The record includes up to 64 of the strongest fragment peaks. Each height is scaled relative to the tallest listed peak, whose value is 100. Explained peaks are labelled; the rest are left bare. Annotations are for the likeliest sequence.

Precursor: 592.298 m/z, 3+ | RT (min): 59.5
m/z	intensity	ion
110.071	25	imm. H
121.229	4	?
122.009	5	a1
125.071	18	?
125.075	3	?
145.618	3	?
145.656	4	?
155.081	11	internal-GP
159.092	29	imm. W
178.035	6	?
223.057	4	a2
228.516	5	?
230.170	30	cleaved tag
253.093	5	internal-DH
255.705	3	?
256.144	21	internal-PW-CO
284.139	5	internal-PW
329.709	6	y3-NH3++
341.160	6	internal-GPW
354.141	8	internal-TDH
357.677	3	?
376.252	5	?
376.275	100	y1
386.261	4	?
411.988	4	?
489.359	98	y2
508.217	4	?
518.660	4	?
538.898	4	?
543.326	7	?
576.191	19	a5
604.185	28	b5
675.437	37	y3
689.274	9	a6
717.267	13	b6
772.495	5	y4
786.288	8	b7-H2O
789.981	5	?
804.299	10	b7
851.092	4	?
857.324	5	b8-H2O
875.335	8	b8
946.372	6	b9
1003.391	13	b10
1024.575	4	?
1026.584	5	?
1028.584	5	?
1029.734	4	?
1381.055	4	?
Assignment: C[+45.9877]TTDHISAAGPWLK[+229.1629] (near certain, 99%)
Modified residues: methylthio (MMTS) blocking on C1 and a TMT 6/10/11-plex tag on K14 | Chemical formula: C75[13C]4H124N19[15N]O22S2 | Share of listed intensity explained: 82% | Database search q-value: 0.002 | Source protein: Aconitate hydratase, mitochondrial (ACO2, G1TUX2) | Location: 610-623 | Precursor neutral mass: 1773.872 Da | Order not fixed by the main ion series: C1-H5

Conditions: The sample analysed here came from Oryctolagus cuniculus. Conditions of this sample: strain: New Zealand White; material: left ventricular myocardium; tmt channels: daunorubicin-treated and saline control, 3 animals each. For digestion, trypsin was used. The mass spectrometer used was Q Exactive, with HCD as the fragmentation method.